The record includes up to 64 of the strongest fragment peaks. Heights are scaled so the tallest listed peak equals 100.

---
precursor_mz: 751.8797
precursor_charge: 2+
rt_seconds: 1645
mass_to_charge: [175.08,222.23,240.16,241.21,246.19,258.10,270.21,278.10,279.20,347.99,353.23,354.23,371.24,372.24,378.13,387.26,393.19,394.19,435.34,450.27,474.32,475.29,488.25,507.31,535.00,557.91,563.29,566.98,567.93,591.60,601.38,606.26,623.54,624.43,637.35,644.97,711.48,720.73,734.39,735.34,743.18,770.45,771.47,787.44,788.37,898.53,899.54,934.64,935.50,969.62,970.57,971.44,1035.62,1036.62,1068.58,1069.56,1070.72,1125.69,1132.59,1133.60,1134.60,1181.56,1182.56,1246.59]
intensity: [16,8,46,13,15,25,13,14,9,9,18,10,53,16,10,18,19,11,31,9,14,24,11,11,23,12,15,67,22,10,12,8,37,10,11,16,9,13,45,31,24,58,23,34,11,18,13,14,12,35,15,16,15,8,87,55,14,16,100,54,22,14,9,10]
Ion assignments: 1132.59: y10 | 566.98: y10^2 | 770.45: y7-NH3 | 1133.60: y10 13C | 371.24: b3 | 240.16: b2-H2O | 623.54: y11^2 | 787.44: y7 | 258.10: b2 | 743.18: precursor-H2O^2 | 771.47: y7-NH3 13C | 353.23: b3-H2O | 387.26: y3 | 372.24: b3 13C | 175.08: y1 | 1035.62: y9 | 601.38: y5 | 488.25: y4 | 788.37: y7 13C | 450.27: b4-H2O | 1036.62: y9 13C
ID: EKLPTM(ox)GELTPDR
Match probability: 0.99
PTMs: oxidation on M6; Intensity explained: 45%; Bonds covered: 8 of 12; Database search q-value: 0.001; Observed mass: 1501.745 Da; Residues whose order the peaks leave open: E1-K2, T5-M6, G7-E8, P11-D12

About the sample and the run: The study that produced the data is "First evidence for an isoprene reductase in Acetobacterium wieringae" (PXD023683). Experimental condition: organism: enrichment culture (Acetobacterium wieringae and Comamonas sp.); material: cells; medium: H2/bicarbonate minimal medium; treatment: isoprene; time: 10 days. enzyme=trypsin. Run on Orbitrap Fusion Lumos, fragmented with HCD. Fragment tolerance: 0.5 m/z.